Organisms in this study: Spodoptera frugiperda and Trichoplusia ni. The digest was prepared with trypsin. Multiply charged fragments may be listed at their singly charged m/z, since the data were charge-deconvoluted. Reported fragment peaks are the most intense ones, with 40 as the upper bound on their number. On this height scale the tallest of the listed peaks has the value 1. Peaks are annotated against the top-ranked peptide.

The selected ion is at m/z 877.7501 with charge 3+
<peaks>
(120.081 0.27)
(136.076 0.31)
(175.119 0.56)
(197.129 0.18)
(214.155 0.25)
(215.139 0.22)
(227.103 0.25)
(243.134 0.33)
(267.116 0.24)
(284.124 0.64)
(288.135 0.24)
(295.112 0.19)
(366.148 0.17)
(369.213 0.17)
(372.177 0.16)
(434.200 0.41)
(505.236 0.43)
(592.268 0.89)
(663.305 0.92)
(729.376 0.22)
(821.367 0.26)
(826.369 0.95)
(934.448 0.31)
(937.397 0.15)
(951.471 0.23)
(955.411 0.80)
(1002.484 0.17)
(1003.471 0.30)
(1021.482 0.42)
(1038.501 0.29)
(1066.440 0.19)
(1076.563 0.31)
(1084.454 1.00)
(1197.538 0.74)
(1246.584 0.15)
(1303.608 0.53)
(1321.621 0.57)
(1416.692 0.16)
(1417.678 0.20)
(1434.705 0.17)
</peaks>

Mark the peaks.
136.076 = imm Y, 175.119 = y1, 214.155 = a2, 215.139 = IE-CO internal, 227.103 = PE internal, 243.134 = IE internal, 284.124 = PEG internal, 372.177 = LEE internal, 434.200 = y4, 505.236 = y5, 592.268 = y6, 663.305 = y7, 821.367 = b7-NH3, 826.369 = y8, 934.448 = b8-NH3, 937.397 = y9-H2O, 951.471 = b8, 955.411 = y9, 1021.482 = b9-NH3, 1038.501 = b9, 1066.440 = y10-H2O, 1084.454 = y10, 1197.538 = y11, 1246.584 = b11-H2O, 1303.608 = b12-H2O, 1321.621 = b12, 1416.692 = b13-H2O, 1417.678 = b13-NH3, 1434.705 = b13

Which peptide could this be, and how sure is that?
QLC[Carbamidomethyl]IEHGISPEGILEEYASAGSDR 99%

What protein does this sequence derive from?
Tubulin gamma chain (LOC118275941, A0A2H1W935, Spodoptera frugiperda), residues 24 to 47 (shared; other genes: 1).

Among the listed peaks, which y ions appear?
y1, y4, y5, y6, y7, y8, y9, y10 and y11.

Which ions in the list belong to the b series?
b8, b9, b12 and b13.

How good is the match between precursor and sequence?
Calc. m/z 877.7500, error +0.1 ppm.